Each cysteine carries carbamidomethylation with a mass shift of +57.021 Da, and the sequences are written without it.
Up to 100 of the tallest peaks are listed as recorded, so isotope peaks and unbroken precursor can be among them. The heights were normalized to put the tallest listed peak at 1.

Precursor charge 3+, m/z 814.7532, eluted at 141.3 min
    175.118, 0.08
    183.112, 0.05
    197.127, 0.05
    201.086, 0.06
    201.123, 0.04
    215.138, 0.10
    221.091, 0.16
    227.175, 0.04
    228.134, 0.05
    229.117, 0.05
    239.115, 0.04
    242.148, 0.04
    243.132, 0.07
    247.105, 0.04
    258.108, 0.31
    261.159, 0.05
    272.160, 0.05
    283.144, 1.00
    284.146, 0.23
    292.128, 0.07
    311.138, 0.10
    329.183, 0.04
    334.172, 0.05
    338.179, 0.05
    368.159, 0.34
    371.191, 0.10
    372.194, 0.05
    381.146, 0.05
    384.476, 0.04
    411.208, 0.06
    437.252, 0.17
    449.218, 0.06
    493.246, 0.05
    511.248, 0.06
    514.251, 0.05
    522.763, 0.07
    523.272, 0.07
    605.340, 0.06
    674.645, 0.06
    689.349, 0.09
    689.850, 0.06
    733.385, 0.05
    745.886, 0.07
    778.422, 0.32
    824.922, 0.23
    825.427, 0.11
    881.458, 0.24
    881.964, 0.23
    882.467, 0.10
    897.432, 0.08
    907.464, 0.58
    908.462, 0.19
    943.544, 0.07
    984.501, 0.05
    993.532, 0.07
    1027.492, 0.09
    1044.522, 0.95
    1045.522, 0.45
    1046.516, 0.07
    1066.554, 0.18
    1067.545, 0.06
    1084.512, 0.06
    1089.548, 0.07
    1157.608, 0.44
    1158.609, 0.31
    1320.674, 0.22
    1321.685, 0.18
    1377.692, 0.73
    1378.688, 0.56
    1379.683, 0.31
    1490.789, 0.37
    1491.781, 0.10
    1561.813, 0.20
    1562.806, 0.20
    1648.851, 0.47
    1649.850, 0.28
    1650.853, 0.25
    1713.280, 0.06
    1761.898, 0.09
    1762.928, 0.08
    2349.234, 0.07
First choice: FYGAEIISALGYLHENNIVYR (very high)
Explained intensity: 89%; Bonds covered: 15 of 20
Peaks accounted for:
  175.12 y1+
  183.11 int(IS-H2O)
  201.09 int(AE)
  201.12 int(IS)
  215.14 int(EI-CO)
  221.09 int(YG)
  227.18 int(II)
  228.13 int(NI)
  242.15 int(ALG)
  243.13 int(EI)
  258.11 int(GAE)
  272.16 int(ISA)
  283.14 a2+
  284.15 a2+ isotope
  292.13 int(YGA)
  311.14 b2+
  329.18 int(SALG)
  338.18 y2+
  368.16 b3+
  371.19 int(GAEI)
  372.19 int(GAEI) isotope
  437.25 y3+
  514.25 y8-NH3++
  522.76 y8++
  689.35 y11++
  689.85 y11++ isotope
  745.89 y12++
  778.42 y6+
  824.92 y14++
  825.43 y14++ isotope
  881.46 y15++
  881.96 y15++ isotope
  882.47 y15++ 2nd isotope
  907.46 y7+
  908.46 y7+ isotope
  993.53 y17-H2O++
  1027.49 y8-NH3+
  1044.52 y8+
  1045.52 y8+ isotope
  1046.52 y8+ 2nd isotope
  1066.55 y19++
  1157.61 y9+
  1158.61 y9+ isotope
  1320.67 y10+
  1321.69 y10+ isotope
  1377.69 y11+
  1378.69 y11+ isotope
  1379.68 y11+ 2nd isotope
  1490.79 y12+
  1491.78 y12+ isotope
  1561.81 y13+
  1562.81 y13+ isotope
  1648.85 y14+
  1649.85 y14+ isotope
  1650.85 y14+ 2nd isotope
  1761.90 y15+

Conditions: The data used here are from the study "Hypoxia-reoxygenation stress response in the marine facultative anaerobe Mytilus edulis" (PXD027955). The sample was obtained from Mytilus edulis. Conditions of this sample: material: digestive gland mitochondria; extract: phosphoprotein enrichment; treatment: normoxic control. The proteins were cleaved with trypsin. MS instrument: Q Exactive.